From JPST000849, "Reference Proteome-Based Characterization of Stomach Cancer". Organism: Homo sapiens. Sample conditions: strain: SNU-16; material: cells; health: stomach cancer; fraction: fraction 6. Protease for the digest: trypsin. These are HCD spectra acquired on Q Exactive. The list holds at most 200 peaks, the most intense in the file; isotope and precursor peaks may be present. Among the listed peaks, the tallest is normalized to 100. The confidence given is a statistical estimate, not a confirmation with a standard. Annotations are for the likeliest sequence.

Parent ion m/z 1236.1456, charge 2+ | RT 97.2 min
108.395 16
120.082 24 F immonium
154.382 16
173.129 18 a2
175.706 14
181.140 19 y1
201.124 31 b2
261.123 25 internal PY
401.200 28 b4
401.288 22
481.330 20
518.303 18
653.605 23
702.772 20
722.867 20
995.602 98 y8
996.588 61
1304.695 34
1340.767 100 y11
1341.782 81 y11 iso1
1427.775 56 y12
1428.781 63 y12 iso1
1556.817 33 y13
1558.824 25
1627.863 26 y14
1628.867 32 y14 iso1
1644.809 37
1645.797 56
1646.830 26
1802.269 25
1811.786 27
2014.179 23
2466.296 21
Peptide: SLAESLDQAESPTFPYLNTLLR(+6) (0.90)
Formula: C104[13C]6H173N27O37; Calculated mass: 2470.2687 Da; Share of listed intensity explained: 56%; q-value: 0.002; Protein's organism: Homo sapiens; Neutral mass: 2470.277 Da; Order taken from the database: S1-L2, A3-E4, S5-Q8, P12-F14, P15-L21